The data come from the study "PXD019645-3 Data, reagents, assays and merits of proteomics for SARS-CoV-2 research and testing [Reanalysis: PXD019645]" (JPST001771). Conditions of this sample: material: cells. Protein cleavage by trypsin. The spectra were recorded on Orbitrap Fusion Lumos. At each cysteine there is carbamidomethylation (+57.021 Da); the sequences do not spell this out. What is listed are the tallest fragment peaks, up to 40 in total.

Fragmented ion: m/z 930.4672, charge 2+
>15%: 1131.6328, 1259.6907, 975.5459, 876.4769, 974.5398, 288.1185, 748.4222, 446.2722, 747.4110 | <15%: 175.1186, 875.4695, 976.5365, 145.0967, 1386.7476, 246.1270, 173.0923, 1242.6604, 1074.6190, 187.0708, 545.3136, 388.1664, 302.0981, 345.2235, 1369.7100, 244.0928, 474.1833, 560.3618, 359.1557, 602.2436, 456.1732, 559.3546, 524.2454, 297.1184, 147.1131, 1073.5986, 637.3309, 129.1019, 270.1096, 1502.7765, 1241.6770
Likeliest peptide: TADADQQGVVQGMITGIR
Confidence: almost certain, 99%
PTMs: none | Molecular formula: C76H130N24O28S | Calculated mass: 1858.9207 Da | Share of listed intensity explained: 39% | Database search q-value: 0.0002 | Precursor neutral mass: 1858.920 Da
Annotation: 145.10 = a(2)+, 173.09 = b(2)+, 175.12 = y(1)+, 270.11 = b(3)-H2O+, 288.12 = b(3)+, 302.10 = int DAD, 345.22 = y(3)+, 359.16 = b(4)+, 446.27 = y(4)+, 456.17 = b(5)-H2O+, 474.18 = b(5)+, 559.35 = y(5)+, 602.24 = b(6)+, 747.41 = y(7)+, 875.47 = y(8)+, 974.54 = y(9)+, 1073.60 = y(10)+, 1241.68 = y(12)-NH3+, 1369.71 = y(13)-NH3+, 1386.75 = y(13)+